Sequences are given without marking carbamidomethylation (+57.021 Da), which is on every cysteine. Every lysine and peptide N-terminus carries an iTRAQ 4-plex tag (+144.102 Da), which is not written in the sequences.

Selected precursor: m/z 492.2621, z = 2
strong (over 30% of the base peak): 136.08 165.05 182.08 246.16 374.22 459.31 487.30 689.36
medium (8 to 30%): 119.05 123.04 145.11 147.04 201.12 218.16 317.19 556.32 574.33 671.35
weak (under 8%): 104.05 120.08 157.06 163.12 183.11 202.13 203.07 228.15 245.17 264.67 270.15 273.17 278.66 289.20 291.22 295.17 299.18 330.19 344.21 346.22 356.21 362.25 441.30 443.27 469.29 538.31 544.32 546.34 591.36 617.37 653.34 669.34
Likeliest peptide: TAGLSDLY (99%)
Mods: only the fixed ones
Chemical formula: C41[13C]3H70N9[15N]O15
Mass error: +0.3 ppm
Bond coverage: 7 of 7
Organism: Homo sapiens
Marked peaks: imm(Y) = 136.08; intact tag = 145.11; y(1) = 182.08; internal LS-18 = 183.11; internal LS = 201.12; internal SD = 203.07; a(1) = 218.16; b(1) = 246.16; a(2) = 289.20; y(2) = 295.17; b(2)-18 = 299.18; b(2) = 317.19; a(3) = 346.22; b(3)-18 = 356.21; b(3) = 374.22; a(4) = 459.31; b(4)-18 = 469.29; b(4) = 487.30; a(5) = 546.34; b(5)-18 = 556.32; b(5) = 574.33; b(6)-18 = 671.35; b(6) = 689.36

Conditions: Taxonomy: Homo sapiens. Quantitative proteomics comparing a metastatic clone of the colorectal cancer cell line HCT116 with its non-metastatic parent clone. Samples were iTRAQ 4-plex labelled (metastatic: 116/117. Conditions of this sample: strain: HCT116; material: cells; health: colorectal cancer; itraq mix: metastatic clone (116, 117) vs non-metastatic parent clone (114, 115). Digestion was done with trypsin. The mass spectrometer used for acquisition was LTQ Orbitrap Velos.